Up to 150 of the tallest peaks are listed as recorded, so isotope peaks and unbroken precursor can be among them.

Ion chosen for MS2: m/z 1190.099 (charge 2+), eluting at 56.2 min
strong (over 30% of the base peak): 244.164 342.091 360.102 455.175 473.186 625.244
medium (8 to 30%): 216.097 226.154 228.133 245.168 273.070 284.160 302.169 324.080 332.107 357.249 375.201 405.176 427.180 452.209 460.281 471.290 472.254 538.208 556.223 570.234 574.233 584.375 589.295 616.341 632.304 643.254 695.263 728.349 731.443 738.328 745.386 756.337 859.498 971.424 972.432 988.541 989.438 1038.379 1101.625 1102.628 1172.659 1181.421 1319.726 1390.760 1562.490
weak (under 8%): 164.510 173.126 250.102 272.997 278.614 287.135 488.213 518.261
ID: (ac)-DDSLTSLNTAFAIEGAFINIPK
Confidence in the match: fairly high
Modifications: acetylation on the N-terminus | Monoisotopic mass: 2378.2006 Da | Share of listed intensity explained: 73% | Species: Flavobacterium johnsoniae | Stretches of unproven order: D1-D2, S6-T9, G15-A16, P21-K22
Identified fragments: 244.16 is y2 | 357.25 is y3 | 471.29 is y4 | 584.38 is y5 | 731.44 is y6 | 859.50 is y8 | 988.54 is y9 | 1101.63 is y10 | 1172.66 is y11 | 1319.73 is y12 | 1390.76 is y13 | 273.07 is b2 | 360.10 is b3 | 473.19 is b4 | 574.23 is b5 | 989.44 is b9 | 226.15 is y2-H2O | 342.09 is b3-H2O | 455.18 is b4-H2O | 556.22 is b5-H2O | 643.25 is b6-H2O | 756.34 is b7-H2O | 971.42 is b9-H2O | 332.11 is a3 | 216.10 is internal NT | 228.13 is internal LN | 284.16 is internal SLT-H2O | 287.14 is internal NTA | 302.17 is internal SLT | 375.20 is internal FIN | 405.18 is internal EGAF | 245.17 is y2 isotope | 972.43 is b9-H2O isotope | 1102.63 is y10 isotope

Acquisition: Organism of origin: Flavobacterium johnsoniae UW101. Sample details: strain: UW101; material: soluble fraction; extract: SDS-PAGE gel bands, trypsin digest. Digested with trypsin. Note that the instrument was Orbitrap Fusion Lumos.